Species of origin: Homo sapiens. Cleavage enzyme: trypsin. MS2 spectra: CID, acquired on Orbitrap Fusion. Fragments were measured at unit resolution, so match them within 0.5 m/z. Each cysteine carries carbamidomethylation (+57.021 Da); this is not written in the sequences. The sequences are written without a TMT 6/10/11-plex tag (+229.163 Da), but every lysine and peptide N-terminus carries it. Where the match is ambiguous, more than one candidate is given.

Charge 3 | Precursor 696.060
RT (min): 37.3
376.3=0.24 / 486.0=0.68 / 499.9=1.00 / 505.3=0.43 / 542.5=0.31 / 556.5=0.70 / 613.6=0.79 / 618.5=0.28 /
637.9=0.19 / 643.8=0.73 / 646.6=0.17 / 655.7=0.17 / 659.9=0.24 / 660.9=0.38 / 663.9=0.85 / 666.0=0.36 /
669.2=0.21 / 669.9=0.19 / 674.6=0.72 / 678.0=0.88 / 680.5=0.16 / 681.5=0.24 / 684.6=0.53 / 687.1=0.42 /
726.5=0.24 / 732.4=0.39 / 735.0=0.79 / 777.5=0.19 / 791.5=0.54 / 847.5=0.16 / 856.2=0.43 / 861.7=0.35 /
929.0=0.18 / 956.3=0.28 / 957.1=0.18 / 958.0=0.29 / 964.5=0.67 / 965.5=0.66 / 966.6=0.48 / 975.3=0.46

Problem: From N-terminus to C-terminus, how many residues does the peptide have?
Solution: The peptide is 11 residues long.

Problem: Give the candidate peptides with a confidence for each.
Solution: KNCHLNENIEK
Confidence: 99%
Other contenders: nothing close

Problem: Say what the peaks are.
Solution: {"376.3": "y1", "505.3": "y2", "618.5": "y3", "732.4": "y4", "499.9": "b4++", "556.5": "b5++", "678.0": "b7++", "735.0": "b8++", "791.5": "b9++", "856.2": "b10++", "613.6": "y8++ or b6++", "861.7": "y5 or b3"}

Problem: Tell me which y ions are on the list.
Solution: y1, y2, y3 and y4.

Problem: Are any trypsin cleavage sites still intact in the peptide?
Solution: Total missed: 1 (after K1).

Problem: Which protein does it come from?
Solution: Isopentenyl-diphosphate Delta-isomerase 1 (IDI1, Q13907), residues 37 to 47.